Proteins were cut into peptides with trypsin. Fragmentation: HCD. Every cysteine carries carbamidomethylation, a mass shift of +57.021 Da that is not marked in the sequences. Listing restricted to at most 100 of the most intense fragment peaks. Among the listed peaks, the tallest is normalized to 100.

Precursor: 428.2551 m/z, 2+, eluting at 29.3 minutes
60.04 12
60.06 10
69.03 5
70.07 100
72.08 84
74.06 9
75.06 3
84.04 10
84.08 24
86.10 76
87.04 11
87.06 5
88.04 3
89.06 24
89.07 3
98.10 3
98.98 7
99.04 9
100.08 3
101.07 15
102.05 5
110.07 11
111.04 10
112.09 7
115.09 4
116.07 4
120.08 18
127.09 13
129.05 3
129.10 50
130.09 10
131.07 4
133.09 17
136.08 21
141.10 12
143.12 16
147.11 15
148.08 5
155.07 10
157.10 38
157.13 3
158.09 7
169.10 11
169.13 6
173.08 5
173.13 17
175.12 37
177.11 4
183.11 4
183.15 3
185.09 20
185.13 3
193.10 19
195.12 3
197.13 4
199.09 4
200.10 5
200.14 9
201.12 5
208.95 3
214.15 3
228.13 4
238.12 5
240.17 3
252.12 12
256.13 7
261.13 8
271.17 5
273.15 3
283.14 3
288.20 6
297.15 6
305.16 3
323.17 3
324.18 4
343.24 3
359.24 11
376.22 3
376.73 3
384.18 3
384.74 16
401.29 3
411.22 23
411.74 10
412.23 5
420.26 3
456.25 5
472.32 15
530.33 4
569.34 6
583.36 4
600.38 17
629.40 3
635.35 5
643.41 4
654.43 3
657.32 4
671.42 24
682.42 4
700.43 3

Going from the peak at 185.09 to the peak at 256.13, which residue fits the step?
Subtraction gives 71.04, which matches the residue mass of alanine (A) (71.04).

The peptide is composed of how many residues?
Residue count: 8.

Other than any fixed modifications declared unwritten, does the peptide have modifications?
Negative.

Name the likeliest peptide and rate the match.
SPAQIALR (secure, 99%)

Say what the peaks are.
- y1 +R, 175.12
- y2 +L, 288.20
- y3 +A, 359.24
- y4 +I, 472.32
- y5 +Q, 600.38
- y6 +A, 671.42
- y7++ +P, 384.74
- b2 +SP, 185.09
- b3 +A, 256.13
- b4 +Q, 384.18
- y1-NH3, 158.09
- y2-NH3, 271.17
- y5-NH3, 583.36
- b3-H2O, 238.12
- a1, 60.04
- a2, 157.10
- a3, 228.13
- internal PAQ, 297.15
- P immonium, 70.07
- Q-NH3 immonium, 84.04
- L/I immonium, 86.10
- Q immonium, 101.07
- R-NH3 immonium, 112.09

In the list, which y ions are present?
y1, y2, y3, y4, y5, y6 and y7.

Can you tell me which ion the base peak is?
m/z 70.07, ion P immonium, the immonium ion of proline.